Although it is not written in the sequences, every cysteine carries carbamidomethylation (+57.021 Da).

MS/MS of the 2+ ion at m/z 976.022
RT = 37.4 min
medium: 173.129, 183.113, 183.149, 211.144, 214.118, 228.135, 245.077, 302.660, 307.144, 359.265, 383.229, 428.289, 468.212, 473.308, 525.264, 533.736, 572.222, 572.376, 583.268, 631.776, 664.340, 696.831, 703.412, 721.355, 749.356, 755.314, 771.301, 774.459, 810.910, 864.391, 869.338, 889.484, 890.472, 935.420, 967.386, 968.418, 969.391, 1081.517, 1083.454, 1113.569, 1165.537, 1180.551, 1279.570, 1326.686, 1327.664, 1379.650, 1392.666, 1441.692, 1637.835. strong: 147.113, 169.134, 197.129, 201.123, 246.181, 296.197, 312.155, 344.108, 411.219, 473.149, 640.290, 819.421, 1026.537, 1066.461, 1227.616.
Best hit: LSIPVDVNSHDAMVNLVK (confidence 99%)
Bond coverage: 15 of 17 | Protein: T-complex protein 1 subunit gamma (EmuJ_000872100, A0A068YCU0) | Order not fixed by the main ion series: L1-S2, P4-V5
Interpreted peaks: y1 147.11 | int(PV-CO) 169.13 | a2 173.13 | b2-H2O 183.11 | int(IP-CO) 183.15 | int(PV) 197.13 | b2 201.12 | int(IP) 211.14 | int(VN) 214.12 | int(NL) 228.14 | y2 246.18 | b3-H2O 296.20 | int(PVD) 312.16 | y3 359.27 | y4 473.31 | int(PVDVN) 525.26 | y5 572.38 | y6 703.41 | y13²⁺ 721.36 | y7 774.46 | y15-NH3²⁺ 810.91 | y15²⁺ 819.42 | y8 889.48 | y9 1026.54 | y10 1113.57 | y11 1227.62 | y12 1326.69 | b13 1379.65 | y13 1441.69 | y15 1637.84

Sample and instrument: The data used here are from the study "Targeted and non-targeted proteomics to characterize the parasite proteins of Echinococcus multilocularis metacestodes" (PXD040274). The specimen is from Echinococcus multilocularis. Conditions of this sample: material: metacestode vesicle tissue; method: nanoLC C18, Q Exactive, data-dependent label-free. Proteins were cut into peptides with trypsin. Fragmentation technique: HCD.